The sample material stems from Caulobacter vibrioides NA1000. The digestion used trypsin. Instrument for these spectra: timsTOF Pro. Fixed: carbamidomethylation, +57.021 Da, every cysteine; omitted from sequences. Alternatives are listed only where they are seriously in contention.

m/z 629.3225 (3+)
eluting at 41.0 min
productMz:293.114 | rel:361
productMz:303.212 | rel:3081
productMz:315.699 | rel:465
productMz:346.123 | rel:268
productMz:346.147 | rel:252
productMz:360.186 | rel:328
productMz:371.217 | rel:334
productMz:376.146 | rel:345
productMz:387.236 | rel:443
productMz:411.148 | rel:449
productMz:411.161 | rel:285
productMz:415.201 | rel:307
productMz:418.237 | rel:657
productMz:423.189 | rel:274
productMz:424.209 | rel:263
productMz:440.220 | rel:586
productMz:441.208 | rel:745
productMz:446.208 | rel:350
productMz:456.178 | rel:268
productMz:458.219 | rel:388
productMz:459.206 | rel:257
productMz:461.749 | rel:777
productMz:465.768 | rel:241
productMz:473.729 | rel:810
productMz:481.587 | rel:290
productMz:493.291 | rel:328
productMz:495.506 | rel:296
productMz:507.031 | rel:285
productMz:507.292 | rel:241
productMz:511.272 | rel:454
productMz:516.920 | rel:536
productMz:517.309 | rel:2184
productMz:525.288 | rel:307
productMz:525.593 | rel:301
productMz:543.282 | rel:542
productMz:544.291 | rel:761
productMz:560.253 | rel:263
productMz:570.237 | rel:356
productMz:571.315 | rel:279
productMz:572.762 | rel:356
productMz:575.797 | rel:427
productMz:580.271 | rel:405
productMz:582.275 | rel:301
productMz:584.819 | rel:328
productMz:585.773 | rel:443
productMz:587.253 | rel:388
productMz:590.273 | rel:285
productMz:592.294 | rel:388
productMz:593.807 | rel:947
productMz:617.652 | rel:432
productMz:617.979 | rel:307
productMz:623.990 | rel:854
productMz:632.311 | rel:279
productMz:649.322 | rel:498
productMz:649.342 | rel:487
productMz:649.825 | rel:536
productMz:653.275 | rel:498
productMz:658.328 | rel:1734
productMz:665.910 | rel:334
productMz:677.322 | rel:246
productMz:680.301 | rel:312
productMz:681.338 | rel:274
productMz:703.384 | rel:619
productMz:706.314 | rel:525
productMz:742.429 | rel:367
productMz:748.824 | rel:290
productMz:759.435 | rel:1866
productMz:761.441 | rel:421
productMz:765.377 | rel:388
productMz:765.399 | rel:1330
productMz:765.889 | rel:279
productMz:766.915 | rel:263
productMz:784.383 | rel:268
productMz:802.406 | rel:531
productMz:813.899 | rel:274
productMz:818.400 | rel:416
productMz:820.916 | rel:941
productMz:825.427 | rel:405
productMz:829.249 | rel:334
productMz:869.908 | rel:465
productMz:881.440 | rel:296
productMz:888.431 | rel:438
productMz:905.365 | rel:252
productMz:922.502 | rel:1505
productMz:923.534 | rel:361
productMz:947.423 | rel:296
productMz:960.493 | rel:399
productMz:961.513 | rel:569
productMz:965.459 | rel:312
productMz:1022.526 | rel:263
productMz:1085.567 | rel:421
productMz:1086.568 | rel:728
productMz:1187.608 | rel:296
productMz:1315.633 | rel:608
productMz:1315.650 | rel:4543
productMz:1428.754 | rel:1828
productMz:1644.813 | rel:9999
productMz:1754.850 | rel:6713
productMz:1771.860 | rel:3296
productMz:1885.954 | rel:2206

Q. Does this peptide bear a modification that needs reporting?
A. No modifications to list.

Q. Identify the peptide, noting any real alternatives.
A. LQDTIETYYELVDKR (99%)

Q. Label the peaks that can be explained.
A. 303.212 -> y2 | 418.237 -> y3 | 517.309 -> y4 | 315.699 -> y5++ | 759.435 -> y6 | 922.502 -> y7 | 461.749 -> y7++ | 1085.567 -> y8 | 543.282 -> y8++ | 593.807 -> y9++ | 1315.650 -> y10 | 658.328 -> y10++ | 1428.754 -> y11 | 765.399 -> y12++ | 1644.813 -> y13 | 458.219 -> b4 | 571.315 -> b5 | 371.217 -> y6-H2O++ | 649.322 -> y10-H2O++ | 649.825 -> y10-NH3++ | 813.899 -> y13-H2O++ | 1754.850 -> y14-H2O | 440.220 -> b4-H2O | 784.383 -> b7-NH3 | 947.423 -> b8-NH3 | 1885.954 -> parent | 293.114 -> internal-YE | 456.178 -> internal-YYE | 459.206 -> internal-DTIE

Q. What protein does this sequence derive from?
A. 4-hydroxyphenylpyruvate dioxygenase (CCNA_02616, A0A0H3CB33), residues 264 to 278.

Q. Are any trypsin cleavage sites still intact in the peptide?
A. It contains 1, located after K14.

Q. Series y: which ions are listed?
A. y2, y3, y4, y5, y6, y7, y8, y9, y10, y11, y12 and y13.

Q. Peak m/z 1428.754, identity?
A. m/z 1428.754 is identified as y11, representing the last 11 residues (IETYYELVDKR), charge 1+.